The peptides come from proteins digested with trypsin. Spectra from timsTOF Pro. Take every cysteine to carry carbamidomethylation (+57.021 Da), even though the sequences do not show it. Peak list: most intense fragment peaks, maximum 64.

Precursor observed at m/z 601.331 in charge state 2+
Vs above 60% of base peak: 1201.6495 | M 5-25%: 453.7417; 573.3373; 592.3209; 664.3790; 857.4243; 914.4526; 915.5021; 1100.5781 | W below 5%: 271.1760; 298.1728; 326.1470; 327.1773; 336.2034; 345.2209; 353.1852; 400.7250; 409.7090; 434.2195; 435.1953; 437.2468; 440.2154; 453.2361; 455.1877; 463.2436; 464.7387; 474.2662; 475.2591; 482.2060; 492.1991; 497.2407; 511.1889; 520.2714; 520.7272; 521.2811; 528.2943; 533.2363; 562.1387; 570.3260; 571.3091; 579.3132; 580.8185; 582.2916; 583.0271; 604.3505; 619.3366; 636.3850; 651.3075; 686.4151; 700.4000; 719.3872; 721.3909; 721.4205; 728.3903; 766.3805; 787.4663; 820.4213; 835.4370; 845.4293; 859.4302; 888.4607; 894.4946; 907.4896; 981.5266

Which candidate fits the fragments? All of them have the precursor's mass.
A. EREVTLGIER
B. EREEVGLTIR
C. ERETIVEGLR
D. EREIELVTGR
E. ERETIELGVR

Candidate C. b and y ions matched to peaks: 3 for A, 2 for B, 8 for C, 1 for D and 4 for E.

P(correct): 99%
Annotated peaks:
271.1760  y2-NH3+
345.2209  y3+
474.2662  y4+
528.2943  y9-NH3++
573.3373  y5+
592.3209  prec-H2O++
686.4151  y6+
700.4000  a6+
728.3903  b6+
787.4663  y7+
857.4243  b7+
914.4526  b8+
1201.6495  prec+